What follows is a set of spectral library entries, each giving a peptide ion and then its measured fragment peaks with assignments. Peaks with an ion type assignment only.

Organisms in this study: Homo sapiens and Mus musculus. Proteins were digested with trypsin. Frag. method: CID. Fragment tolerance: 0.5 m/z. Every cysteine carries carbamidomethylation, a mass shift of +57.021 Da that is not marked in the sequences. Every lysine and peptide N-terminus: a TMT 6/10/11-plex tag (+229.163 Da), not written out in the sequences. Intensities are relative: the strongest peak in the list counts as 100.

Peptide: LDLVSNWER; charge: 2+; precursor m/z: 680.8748
903.6 <100> (y(7)+)
458.3 <77> (b(2)+)
1018.6 <43> (y(8)+)
672.1 <40> (precursor-H2O++)
1186.7 <31> (b(8)+)
670.5 <29> (b(4)+)
871.5 <24> (b(6)+)
343.3 <19> (b(1)+)
1057.7 <17> (b(7)+)
691.3 <17> (y(5)+)
790.3 <17> (y(6)+)
571.4 <15> (b(3)+)
315.3 <10> (a(1)+)
757.3 <8> (b(5)+)
604.3 <4> (y(4)+)
1187.8 <4> (b(8)+ 13C)
674.2 <2> (y(5)-NH3+)
671.4 <2> (b(4)+ 13C)
Assignment confidence: 0.99

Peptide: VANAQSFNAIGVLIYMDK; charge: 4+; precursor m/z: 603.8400
814.6 <100> (b(14)++)
491.2 <84> (y(2)+)
622.3 <52> (y(3)+)
566.8 <39> (b(9)++)
757.9 <39> (b(13)++)
896.3 <36> (b(15)++)
623.5 <31> (b(10)++)
785.4 <27> (y(4)+)
376.3 <24> (y(1)+)
850.6 <20> (y(13)++)
492.0 <20> (y(2)+ 13C)
640.8 <15> (y(9)++)
701.3 <14> (b(12)++)
786.4 <14> (y(4)+ 13C)
514.4 <13> (b(3)+)
676.4 <13> (y(10)++)
733.7 <12> (y(11)++)
584.5 <11> (y(8)++)
692.6 <9> (b(12)-H2O++)
713.4 <5> (b(5)+)
377.4 <5> (y(1)+ 13C)
473.3 <4> (y(2)-H2O+)
Assignment confidence: 0.99